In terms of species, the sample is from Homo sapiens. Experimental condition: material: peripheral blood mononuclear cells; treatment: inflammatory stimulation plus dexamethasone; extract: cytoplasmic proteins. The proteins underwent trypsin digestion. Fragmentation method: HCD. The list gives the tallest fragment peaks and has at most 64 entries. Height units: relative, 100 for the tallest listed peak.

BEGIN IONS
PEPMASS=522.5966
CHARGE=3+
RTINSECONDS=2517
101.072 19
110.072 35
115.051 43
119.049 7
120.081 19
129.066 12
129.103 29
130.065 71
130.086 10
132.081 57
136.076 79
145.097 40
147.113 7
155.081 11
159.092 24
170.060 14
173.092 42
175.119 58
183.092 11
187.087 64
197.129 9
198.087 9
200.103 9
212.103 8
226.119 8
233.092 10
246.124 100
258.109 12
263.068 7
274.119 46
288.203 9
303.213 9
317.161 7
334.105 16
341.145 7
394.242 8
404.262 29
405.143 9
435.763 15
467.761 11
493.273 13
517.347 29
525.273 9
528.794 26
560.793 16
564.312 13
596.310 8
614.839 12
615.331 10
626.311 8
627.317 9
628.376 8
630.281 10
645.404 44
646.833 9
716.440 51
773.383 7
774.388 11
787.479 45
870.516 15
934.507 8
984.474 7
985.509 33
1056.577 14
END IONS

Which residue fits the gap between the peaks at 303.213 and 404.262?
Measured gap 101.049 versus residue mass 101.048: a match to threonine (T).

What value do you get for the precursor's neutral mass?
Taking the proton mass 1.00728 off the m/z and then multiplying by 3 gives 1564.768 Da.

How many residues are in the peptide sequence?
The peptide has 14 residues.

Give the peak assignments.
175.119 y1 +R, 303.213 y2 +K, 404.262 y3 +T, 517.347 y4 +I, 645.404 y5 +Q, 716.440 y6 +A, 787.479 y7 +A, 394.242 y7^2, 934.507 y8 +M(+15.99), 467.761 y8^2, 525.273 y9^2 +D, 560.793 y10^2 +A, 596.310 y11^2 +A, 646.833 y12^2 +T, 274.119 b2 +SW, 628.376 y5-NH3, 870.516 y8-CH4SO, 435.763 y8-CH4SO^2, 493.273 y9-CH4SO^2, 1056.577 y10-CH4SO, 528.794 y10-CH4SO^2, 564.312 y11-CH4SO^2, 614.839 y12-CH4SO^2, 246.124 a2, 258.109 internal AAD, 334.105 internal ADM(+15.99), 405.143 internal AADM(+15.99), 101.072 Imm-Q, 159.092 Imm-W

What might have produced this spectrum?
SWTAADM(+15.99)AAQITKR, probability 99%

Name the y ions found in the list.
y1, y2, y3, y4, y5, y6, y7, y8, y9, y10, y11 and y12.